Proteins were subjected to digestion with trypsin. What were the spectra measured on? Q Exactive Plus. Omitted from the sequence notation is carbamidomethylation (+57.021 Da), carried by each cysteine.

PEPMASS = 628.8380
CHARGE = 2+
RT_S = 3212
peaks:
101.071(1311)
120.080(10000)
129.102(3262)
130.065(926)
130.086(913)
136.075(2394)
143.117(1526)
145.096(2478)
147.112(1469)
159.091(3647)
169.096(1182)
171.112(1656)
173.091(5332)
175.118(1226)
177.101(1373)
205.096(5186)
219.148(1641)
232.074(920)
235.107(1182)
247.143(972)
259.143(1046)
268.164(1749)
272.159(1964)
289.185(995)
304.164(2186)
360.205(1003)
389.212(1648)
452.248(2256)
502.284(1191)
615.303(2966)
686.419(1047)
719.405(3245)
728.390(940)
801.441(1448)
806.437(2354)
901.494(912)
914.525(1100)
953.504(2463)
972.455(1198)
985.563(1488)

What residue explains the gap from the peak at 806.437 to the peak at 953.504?
They sit 147.067 apart, and that matches phenylalanine (F) (residue mass 147.068).

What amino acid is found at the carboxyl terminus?
Lysine, symbol K.

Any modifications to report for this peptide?
No, none to report.

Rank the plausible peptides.
FGVFSPAVYAAK
Certainty: confident
Other contenders: -

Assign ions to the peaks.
{"imm. F": 120.080, "b2": 205.096, "y1-H2O": 129.102, "y7": 719.405, "y9": 953.504, "imm. Y": 136.075, "y8": 806.437, "y4": 452.248, "b3": 304.164, "y3-NH3": 272.159, "int. PAV": 268.164, "int. AV": 171.112, "int. VF-CO": 219.148, "int. AV-CO": 143.117, "y1": 147.112, "a2": 177.101, "int. PA": 169.096, "int. FS": 235.107, "y7^2+": 360.205, "y3": 289.185, "int. VF": 247.143, "y1-NH3": 130.086}

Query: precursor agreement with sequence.
A theoretical m/z of 628.8373 puts the error at +1.1 ppm.

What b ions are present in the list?
b2 and b3.

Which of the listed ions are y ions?
y1, y3, y4, y7, y8 and y9.

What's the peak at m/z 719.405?
Ion y7 is the peak at m/z 719.405: the last 7 residues (PAVYAAK), charge 1+.